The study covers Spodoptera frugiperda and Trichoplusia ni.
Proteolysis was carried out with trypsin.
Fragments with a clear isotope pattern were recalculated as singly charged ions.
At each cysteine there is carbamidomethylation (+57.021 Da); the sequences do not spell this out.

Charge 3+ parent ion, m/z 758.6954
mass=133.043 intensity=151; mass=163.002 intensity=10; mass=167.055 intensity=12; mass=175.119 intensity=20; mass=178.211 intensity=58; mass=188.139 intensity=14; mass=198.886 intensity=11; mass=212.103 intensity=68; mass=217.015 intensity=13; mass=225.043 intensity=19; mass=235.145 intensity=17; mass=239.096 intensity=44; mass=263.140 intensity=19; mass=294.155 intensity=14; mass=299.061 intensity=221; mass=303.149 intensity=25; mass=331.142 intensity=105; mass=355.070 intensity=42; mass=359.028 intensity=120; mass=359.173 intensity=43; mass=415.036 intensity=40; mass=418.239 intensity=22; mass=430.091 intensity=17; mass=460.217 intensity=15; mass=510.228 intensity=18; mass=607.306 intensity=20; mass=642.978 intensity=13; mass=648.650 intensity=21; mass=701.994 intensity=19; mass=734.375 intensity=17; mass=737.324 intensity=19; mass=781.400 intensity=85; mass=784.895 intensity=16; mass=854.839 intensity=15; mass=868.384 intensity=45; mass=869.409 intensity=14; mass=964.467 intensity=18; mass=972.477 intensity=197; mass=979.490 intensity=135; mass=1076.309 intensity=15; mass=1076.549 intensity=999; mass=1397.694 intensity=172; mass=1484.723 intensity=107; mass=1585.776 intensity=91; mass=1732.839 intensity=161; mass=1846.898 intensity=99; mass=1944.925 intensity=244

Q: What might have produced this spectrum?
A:
1. LGCPNFTSPSHPPTPHEGVSR	99%

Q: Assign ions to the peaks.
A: 133.043 imm. C(cam); 175.119 y1+; 212.103 internal PN; 303.149 a3+; 331.142 b3+; 359.173 internal PNF; 418.239 y4+; 460.217 internal PNFT; 607.306 y11++; 648.650 y18+++; 701.994 y19+++; 781.400 y7+; 972.477 y18++; 979.490 y9+; 1076.549 y10+; 1397.694 y13+; 1484.723 y14+; 1585.776 y15+; 1732.839 y16+; 1846.898 y17+